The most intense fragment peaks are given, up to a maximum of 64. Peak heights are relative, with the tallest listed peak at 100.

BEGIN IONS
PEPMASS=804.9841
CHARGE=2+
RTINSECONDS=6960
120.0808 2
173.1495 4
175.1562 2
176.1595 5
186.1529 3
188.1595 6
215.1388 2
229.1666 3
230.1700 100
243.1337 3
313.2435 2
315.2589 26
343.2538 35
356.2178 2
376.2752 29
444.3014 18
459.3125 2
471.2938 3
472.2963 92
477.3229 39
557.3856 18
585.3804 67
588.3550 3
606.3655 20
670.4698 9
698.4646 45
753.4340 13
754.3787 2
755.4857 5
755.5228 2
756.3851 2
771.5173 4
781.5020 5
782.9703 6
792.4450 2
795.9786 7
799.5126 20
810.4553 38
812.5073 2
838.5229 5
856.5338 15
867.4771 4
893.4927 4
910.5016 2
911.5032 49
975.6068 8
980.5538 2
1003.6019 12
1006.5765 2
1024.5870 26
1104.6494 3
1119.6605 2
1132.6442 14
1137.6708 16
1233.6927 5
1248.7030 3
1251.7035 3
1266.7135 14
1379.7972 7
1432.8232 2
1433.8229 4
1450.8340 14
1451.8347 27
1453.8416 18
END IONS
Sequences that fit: {"[TMT6plex]-LELLTGFETK[TMT6plex]": "99%"}
Modifications: a TMT 6/10/11-plex tag on the N-terminus and a TMT 6/10/11-plex tag on K10 | Mass error: -0.2 ppm | Protein match: Phospholipid scramblase (scramb2, Q9VZW1) | Location: 73-82 | Taxon: Drosophila melanogaster | Measured neutral mass: 1607.954 Da
Marked peaks:
120.0808 immonium F
215.1388 LT internal
230.1700 intact tag
243.1337 EL internal
315.2589 a1+
343.2538 b1+
356.2178 ELL internal
376.2752 y1+
444.3014 a2+
459.3125 y2-H2O+
472.2963 b2+
477.3229 y2+
557.3856 a3+
585.3804 b3+
588.3550 y3-H2O+
606.3655 y3+
670.4698 a4+
698.4646 b4+
753.4340 y4+
771.5173 a5+
781.5020 b5-H2O+
792.4450 y5-H2O+
795.9786 precursor-H2O++
799.5126 b5+
810.4553 y5+
838.5229 b6-H2O+
856.5338 b6+
893.4927 y6-H2O+
911.5032 y6+
975.6068 a7+
1003.6019 b7+
1006.5765 y7-H2O+
1024.5870 y7+
1104.6494 a8+
1119.6605 y8-H2O+
1132.6442 b8+
1137.6708 y8+
1233.6927 b9+
1248.7030 y9-H2O+
1266.7135 y9+

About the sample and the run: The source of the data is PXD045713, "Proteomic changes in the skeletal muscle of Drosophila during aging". The sample derives from Drosophila melanogaster. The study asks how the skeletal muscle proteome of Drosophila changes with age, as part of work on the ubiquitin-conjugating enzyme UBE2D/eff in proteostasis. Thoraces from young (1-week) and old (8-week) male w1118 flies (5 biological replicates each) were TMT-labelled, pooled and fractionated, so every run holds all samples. Recorded for this sample: run type: fraction series; strain: w1118; material: thorax (skeletal muscle), male; mixed conditions: age 1 week and 8 weeks; fraction: 7. Protease used: trypsin. Instrument: Orbitrap Fusion (fragmentation by HCD).